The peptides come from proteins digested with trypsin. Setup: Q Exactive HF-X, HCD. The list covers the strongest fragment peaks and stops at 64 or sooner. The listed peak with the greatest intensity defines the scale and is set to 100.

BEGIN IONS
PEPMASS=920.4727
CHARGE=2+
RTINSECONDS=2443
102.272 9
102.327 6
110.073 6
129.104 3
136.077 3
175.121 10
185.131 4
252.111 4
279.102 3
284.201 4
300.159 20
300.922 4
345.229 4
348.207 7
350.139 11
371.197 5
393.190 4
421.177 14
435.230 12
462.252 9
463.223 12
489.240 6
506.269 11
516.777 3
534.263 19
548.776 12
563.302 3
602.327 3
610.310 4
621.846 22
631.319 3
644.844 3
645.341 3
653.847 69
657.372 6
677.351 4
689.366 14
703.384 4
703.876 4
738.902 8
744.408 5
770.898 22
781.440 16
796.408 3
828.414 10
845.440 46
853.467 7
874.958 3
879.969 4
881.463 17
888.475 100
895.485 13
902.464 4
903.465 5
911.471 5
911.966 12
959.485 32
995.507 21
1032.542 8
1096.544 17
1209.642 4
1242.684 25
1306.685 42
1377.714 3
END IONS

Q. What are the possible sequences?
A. LADYAPLHNPANAM[Oxidation]GIR
Confidence: very high
Alternative assignments: -

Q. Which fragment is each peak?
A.
y1+ +R	175.121
y3+ +GI	345.229
y5+ +AM[Oxidation]	563.302
y6+ +N	677.351
y8+ +PA	845.440
y9+ +N	959.485
y10+ +H	1096.544
y10++	548.776
y11+ +L	1209.642
y12+ +P	1306.685
y12++	653.847
y13+ +A	1377.714
y13++	689.366
y14++ +Y	770.898
y15++ +D	828.414
b2+ +LA	185.131
b3+ +D	300.159
b4+ +Y	463.223
b5+ +A	534.263
b6+ +P	631.319
b7+ +L	744.408
b8+ +H	881.463
b9+ +N	995.507
y8-CH4SO+	781.440
y9-CH4SO+	895.485
y10-CH4SO+	1032.542
y10-CH4SO++	516.777
y12-CH4SO+	1242.684
y12-CH4SO++	621.846
y14-CH4SO++	738.902
y15-CH4SO++	796.408
a4+	435.230
a5+	506.269
a8+	853.467
precursor-CH4SO++	888.475
precursor-H2O++	911.471
precursor-NH3++	911.966
int(HN)	252.111
int(DY)	279.102
int(PLH)	348.207
int(ADY)	350.139
int(ADYA)	421.177
int(PLHN)	462.252
H immonium	110.073
Y immonium	136.077